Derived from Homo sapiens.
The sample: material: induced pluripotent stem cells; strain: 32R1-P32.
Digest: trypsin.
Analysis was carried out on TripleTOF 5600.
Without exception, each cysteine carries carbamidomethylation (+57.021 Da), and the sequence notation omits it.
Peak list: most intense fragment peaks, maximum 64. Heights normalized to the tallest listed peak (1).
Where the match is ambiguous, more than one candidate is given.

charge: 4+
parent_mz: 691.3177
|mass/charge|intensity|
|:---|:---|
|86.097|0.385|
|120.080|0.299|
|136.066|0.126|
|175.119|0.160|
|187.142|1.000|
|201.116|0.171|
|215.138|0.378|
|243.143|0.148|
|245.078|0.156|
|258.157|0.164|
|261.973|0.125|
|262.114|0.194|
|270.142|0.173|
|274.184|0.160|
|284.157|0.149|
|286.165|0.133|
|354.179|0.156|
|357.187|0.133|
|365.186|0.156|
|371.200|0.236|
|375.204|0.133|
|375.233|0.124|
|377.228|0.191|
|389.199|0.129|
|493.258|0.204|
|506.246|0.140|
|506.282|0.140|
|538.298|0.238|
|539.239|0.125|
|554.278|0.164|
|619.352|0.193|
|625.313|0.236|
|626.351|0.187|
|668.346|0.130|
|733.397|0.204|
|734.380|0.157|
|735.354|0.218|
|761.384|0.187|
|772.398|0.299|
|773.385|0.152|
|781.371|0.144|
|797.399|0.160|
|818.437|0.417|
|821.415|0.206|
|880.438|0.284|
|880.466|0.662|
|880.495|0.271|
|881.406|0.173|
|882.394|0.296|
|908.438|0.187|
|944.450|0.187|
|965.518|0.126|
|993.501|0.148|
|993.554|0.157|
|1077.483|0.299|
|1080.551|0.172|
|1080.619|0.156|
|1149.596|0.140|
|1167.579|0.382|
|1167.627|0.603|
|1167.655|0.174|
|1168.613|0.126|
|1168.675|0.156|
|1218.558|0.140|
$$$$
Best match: VWTANPQQFVEDEDDDTFSYTVR (confidence 0.90)
Modified residues: none
Monoisotopic mass: 2761.2144 Da
Precursor mass error: +9.9 ppm
Explained intensity: 14%
Bonds covered: 6 of 22
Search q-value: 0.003
Precursor neutral mass: 2761.242 Da
Order taken from the database: V1-Q7, Q8-T17, F18-S19
Labelled peaks:
- imm F, 120.080
- y6, 772.398
- y4, 538.298
- b8-17, 908.438
- b5-18, 554.278
- a2, 258.157
- y2, 274.184
- y1, 175.119
- b7, 797.399
- y3, 375.233